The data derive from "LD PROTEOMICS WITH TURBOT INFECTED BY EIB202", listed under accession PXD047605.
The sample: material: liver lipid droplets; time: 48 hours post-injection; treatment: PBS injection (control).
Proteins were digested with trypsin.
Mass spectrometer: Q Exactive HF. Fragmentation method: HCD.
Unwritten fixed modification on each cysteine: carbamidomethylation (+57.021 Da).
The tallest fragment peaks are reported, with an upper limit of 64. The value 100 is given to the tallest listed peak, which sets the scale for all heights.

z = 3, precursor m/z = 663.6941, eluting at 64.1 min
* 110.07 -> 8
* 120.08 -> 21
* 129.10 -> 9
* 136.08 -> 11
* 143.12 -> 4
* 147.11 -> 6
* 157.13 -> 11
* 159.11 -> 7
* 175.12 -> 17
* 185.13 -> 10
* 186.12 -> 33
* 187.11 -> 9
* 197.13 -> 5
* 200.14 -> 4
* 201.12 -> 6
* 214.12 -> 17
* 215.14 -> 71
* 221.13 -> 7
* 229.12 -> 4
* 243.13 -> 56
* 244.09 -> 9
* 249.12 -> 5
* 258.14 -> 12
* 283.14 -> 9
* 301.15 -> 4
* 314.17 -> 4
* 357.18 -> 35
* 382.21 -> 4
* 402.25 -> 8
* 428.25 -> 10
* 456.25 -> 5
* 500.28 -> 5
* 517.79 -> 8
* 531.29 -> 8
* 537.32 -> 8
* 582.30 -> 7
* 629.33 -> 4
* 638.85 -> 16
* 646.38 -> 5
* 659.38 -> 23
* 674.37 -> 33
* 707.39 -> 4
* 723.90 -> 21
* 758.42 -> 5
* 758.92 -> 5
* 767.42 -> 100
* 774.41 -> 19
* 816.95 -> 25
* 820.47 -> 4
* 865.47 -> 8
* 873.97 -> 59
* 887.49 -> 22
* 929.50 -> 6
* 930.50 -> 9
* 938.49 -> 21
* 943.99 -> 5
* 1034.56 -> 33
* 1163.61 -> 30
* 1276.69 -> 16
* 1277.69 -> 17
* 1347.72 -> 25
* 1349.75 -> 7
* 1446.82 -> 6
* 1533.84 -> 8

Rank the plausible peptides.
LENVSVALEFLDKENIR
Estimated confidence: firm

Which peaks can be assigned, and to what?
120.08 [F immonium] | 157.13 [int AL-28] | 159.11 [int VS-28] | 175.12 [y1] | 185.13 [int AL] | 186.12 [int NV-28] | 187.11 [int VS] | 201.12 [int LD-28] | 214.12 [int NV] | 215.14 [a2] | 229.12 [int LD] | 243.13 [b2] | 244.09 [int EN] | 258.14 [int KE] | 283.14 [int NVS-18] | 301.15 [int NVS] | 314.17 [int ALE] | 357.18 [b3] | 402.25 [y3] | 428.25 [a4] | 456.25 [b4] | 517.79 [y8^2+] | 531.29 [y4] | 582.30 [y9^2+] | 638.85 [y10^2+] | 659.38 [y5] | 674.37 [y11^2+] | 723.90 [y12^2+] | 767.42 [y13^2+] | 774.41 [y6] | 816.95 [y14^2+] | 865.47 [y15-17^2+] | 873.97 [y15^2+] | 887.49 [y7] | 938.49 [y16^2+] | 1034.56 [y8] | 1163.61 [y9] | 1276.69 [y10] | 1277.69 [y10 isotope] | 1347.72 [y11] | 1533.84 [y13]